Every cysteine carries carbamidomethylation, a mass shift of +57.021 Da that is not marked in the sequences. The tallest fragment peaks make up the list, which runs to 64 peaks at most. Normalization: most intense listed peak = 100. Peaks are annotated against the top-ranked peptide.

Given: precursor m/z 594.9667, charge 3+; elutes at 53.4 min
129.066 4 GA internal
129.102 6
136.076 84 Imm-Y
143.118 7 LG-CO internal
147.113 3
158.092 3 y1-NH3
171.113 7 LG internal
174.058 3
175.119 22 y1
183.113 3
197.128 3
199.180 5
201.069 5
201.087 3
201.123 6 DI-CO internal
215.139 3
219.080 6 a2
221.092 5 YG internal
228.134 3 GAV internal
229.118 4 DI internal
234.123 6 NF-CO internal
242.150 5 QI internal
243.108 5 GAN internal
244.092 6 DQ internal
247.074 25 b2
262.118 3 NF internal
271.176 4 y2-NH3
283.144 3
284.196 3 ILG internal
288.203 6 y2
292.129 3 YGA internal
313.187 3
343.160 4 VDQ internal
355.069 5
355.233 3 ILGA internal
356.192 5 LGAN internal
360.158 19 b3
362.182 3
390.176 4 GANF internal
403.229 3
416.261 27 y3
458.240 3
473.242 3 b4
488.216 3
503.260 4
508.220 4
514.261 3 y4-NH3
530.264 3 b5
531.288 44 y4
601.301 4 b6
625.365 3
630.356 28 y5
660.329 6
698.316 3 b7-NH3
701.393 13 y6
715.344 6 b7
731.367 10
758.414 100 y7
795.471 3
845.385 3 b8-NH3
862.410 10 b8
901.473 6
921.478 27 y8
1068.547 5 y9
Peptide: MDILGANFYGAVDQIR (confidence 99%)
Formula: C79H123N21O24S; Bond coverage: 14 of 15; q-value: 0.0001; Residues the ladder does not order: M1-D2

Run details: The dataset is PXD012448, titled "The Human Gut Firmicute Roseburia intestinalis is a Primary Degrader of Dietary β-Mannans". Species sampled: Roseburia intestinalis L1-82. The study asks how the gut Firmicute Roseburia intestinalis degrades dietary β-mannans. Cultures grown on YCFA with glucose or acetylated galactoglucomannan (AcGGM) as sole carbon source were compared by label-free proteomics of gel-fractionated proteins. Sample details: strain: L1-82; genome: PRJNA30005; medium: YCFA with 0.5% glucose; time: mid-exponential phase. The digest was prepared with trypsin. Setup: Q Exactive, HCD.